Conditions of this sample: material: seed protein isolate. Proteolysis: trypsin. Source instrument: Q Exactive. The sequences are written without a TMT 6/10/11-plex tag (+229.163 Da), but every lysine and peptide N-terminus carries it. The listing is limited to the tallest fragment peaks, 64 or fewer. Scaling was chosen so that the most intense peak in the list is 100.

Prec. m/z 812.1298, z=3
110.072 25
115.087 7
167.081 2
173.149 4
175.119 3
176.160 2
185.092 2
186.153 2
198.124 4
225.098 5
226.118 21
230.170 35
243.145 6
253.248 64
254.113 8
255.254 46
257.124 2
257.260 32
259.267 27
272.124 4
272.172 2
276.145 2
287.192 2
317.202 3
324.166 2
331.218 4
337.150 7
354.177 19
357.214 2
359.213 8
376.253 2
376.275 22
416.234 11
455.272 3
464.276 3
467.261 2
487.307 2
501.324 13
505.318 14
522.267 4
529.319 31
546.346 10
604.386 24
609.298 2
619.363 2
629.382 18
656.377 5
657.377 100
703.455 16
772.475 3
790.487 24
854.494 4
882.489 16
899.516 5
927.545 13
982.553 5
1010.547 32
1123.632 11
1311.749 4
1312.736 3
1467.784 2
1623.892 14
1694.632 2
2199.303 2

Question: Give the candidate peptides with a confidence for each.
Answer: EGLQPQQIPSSIHSVVEK (0.99)

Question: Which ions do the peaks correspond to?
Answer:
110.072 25 immonium H
115.087 7 ?
167.081 2 internal PS-H2O
173.149 4 ?
175.119 3 ?
176.160 2 ?
185.092 2 internal PS
186.153 2 ?
198.124 4 internal QP-CO
225.098 5 internal HS
226.118 21 internal QP
230.170 35 tag ion
243.145 6 ?
253.248 64 ?
254.113 8 internal PSS-H2O
255.254 46 ?
257.124 2 internal QQ
257.260 32 ?
259.267 27 ?
272.124 4 internal PSS
272.172 2 ?
276.145 2 ?
287.192 2 ?
317.202 3 ?
324.166 2 internal HSV
331.218 4 a1
337.150 7 ?
354.177 19 internal QPQ
357.214 2 ?
359.213 8 b1
376.253 2 ?
376.275 22 y1
416.234 11 b2
455.272 3 y6-H2O(2+)
464.276 3 y6(2+)
467.261 2 internal LQPQ
487.307 2 y2-H2O
501.324 13 a3
505.318 14 y2
522.267 4 internal PSSIH
529.319 31 b3
546.346 10 ?
604.386 24 y3
609.298 2 internal PSSIHS
619.363 2 ?
629.382 18 a4
656.377 5 y10(2+)
657.377 100 b4
703.455 16 y4
772.475 3 y5-H2O
790.487 24 y5
854.494 4 a6
882.489 16 b6
899.516 5 ?
927.545 13 y6
982.553 5 a7
1010.547 32 b7
1123.632 11 b8
1311.749 4 y10
1312.736 3 ?
1467.784 2 ?
1623.892 14 ?
1694.632 2 ?
2199.303 2 ?

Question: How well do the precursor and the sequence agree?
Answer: theoretical_mz=812.1284; error=+1.7 ppm.

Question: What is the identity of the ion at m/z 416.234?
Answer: At m/z 416.234: b2, corresponding to the first 2 residues (EG), charge 1+.

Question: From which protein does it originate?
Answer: Importin subunit alpha (KIW84_064111, A0A9D5A8N7, Pisum sativum), residues 53 to 70; number of other genes with the same peptide: 1.

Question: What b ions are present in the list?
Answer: b1, b2, b3, b4, b6, b7 and b8.